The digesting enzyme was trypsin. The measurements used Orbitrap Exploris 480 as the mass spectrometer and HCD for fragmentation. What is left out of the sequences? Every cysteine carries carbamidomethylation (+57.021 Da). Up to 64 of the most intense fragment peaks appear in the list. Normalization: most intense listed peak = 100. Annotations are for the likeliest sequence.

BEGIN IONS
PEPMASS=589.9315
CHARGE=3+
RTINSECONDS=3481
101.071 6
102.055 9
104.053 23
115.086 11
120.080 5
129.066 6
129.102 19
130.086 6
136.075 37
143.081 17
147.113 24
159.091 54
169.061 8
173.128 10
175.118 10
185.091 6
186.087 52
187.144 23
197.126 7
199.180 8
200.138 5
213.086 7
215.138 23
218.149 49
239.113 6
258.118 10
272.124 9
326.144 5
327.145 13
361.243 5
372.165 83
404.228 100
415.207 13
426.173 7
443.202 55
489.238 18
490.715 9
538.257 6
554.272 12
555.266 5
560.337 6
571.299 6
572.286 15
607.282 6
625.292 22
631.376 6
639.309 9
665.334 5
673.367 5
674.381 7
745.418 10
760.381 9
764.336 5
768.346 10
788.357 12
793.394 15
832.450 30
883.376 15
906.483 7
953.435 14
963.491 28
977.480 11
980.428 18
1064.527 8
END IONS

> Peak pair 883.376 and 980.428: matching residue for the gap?
Difference 97.052, in line with proline (P) (residue mass 97.053).

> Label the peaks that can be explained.
imm. E 102.055, imm. F 120.080, imm. Y 136.075, y(1) 175.118, b(2) 239.113, b(8)++ 443.202, y(8)++ 490.715, y(4) 538.257, b(6)-H2O 607.282, b(6) 625.292, y(5) 639.309, y(6) 768.346, b(7) 788.357, y(7) 883.376, y(8) 980.428

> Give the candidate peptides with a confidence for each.
* HTISGEYPDETESFR [almost certain]

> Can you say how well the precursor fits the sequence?
A theoretical m/z of 589.9322 puts the error at -1.2 ppm.

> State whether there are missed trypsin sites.
None present.